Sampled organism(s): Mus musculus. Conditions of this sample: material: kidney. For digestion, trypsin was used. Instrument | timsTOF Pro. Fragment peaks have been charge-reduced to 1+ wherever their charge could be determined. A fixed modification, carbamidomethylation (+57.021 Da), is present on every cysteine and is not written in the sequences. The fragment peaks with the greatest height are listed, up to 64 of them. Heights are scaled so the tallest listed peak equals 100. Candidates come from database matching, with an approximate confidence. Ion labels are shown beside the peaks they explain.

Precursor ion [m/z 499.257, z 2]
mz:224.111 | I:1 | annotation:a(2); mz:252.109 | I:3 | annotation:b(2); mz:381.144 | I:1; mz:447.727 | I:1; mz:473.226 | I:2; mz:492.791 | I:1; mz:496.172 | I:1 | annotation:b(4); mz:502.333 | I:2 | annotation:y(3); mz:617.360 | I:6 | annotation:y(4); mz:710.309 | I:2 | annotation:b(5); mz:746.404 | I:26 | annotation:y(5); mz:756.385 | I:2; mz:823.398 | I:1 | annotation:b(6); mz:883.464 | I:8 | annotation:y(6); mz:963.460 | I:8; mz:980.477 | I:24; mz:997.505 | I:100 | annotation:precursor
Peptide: NHEDK(hib)IR
Certainty: fairly high, 90%
Molecular formula: C41H68N14O15
Calculated monoisotopic mass: 996.4989 Da
Bonds covered: 6 of 6
Measured neutral mass: 996.499 Da